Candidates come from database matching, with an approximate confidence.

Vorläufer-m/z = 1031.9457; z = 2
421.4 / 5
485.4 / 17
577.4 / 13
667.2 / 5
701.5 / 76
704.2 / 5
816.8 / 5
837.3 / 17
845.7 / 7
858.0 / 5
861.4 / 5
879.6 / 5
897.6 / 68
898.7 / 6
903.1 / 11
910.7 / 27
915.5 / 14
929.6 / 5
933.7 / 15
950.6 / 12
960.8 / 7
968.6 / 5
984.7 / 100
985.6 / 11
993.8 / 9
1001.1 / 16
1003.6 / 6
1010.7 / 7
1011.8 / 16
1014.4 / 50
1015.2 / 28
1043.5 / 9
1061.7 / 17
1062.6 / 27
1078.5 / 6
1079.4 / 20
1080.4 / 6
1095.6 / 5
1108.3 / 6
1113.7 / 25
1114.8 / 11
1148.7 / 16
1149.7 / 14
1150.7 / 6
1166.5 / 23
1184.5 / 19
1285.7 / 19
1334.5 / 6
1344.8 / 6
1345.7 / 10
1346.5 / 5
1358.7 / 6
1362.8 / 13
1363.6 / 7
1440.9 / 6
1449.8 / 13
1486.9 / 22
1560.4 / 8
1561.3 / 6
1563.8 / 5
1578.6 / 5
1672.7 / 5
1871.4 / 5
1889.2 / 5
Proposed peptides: {"DQFWSNTAESPVSEYM[+15.9949]R": 0.99}
Modified residues: oxidation on M16; Elemental formula: C89H127N23O32S; Calculated mass: 2061.8738 Da; Intensity explained: 69%; Bond coverage: 11 of 16; Measured neutral mass: 2061.877 Da
Labelled peaks:
485.4 y3
701.5 y5
897.6 y7
984.7 y8
1113.7 y9
1184.5 y10
1285.7 y11
1486.9 y13
837.3 y14^2+
910.7 y15^2+
577.4 b4
950.6 b8
1079.4 b9
1166.5 b10
1362.8 b12
1449.8 b13
1095.6 y9-18
861.4 b7-18
933.7 b8-17
1061.7 b9-18
1062.6 b9-17
1148.7 b10-18
1344.8 b12-18
1345.7 b12-17
898.7 y7 isotope
985.6 y8 isotope
1080.4 b9 isotope
1114.8 y9 isotope
1149.7 b10-18 isotope
1346.5 b12-17 isotope
1363.6 b12 isotope

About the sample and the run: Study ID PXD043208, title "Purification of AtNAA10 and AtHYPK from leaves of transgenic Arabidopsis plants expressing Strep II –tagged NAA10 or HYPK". Derived from Arabidopsis thaliana. Recorded for this sample: material: leaf; time: 6 weeks after germination; medium: soil, short-day; extract: Strep-Tactin XT affinity pull-down eluate. The digesting enzyme was trypsin. The spectra come from Q Exactive HF, and fragmentation was by CID. Fragments were measured at unit resolution, so match them within 0.5 m/z.